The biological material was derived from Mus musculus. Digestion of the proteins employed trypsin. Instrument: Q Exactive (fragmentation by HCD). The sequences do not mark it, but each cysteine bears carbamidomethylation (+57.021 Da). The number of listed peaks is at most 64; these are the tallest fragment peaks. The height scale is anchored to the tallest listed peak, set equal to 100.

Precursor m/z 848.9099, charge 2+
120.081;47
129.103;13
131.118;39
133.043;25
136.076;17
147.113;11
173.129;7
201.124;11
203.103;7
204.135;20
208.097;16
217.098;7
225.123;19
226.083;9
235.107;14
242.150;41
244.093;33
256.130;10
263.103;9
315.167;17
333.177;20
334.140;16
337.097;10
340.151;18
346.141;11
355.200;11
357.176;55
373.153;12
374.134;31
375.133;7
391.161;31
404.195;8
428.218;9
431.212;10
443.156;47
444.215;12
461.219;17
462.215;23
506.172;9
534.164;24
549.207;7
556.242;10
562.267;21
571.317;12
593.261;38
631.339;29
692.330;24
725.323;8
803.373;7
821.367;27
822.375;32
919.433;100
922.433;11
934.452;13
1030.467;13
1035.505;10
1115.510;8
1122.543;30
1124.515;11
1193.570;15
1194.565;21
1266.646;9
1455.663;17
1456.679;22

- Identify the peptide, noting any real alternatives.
  LQDFASTIEVMEEGK (prob. 0.99)

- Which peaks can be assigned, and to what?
  147.113 [y1 +K], 204.135 [y2 +G], 333.177 [y3 +E], 462.215 [y4 +E], 593.261 [y5 +M], 692.330 [y6 +V], 821.367 [y7 +E], 934.452 [y8 +I], 1035.505 [y9 +T], 1122.543 [y10 +S], 1193.570 [y11 +A], 1455.663 [y13 +DF], 242.150 [b2 +LQ], 357.176 [b3 +D], 129.103 [y1-H2O], 315.167 [y3-H2O], 444.215 [y4-H2O], 803.373 [y7-H2O], 225.123 [b2-NH3], 340.151 [b3-NH3], 334.140 [int. DFA], 391.161 [int. QDF], 431.212 [int. STIE], 120.081 [immonium F], 1194.565 [y11 13C], 1456.679 [y13 13C]

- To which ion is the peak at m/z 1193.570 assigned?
  m/z 1193.570 is due to y11, that is, the last 11 residues (ASTIEVMEEGK), charge 1+.

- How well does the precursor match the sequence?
  Computed m/z 848.9086, giving +1.6 ppm error.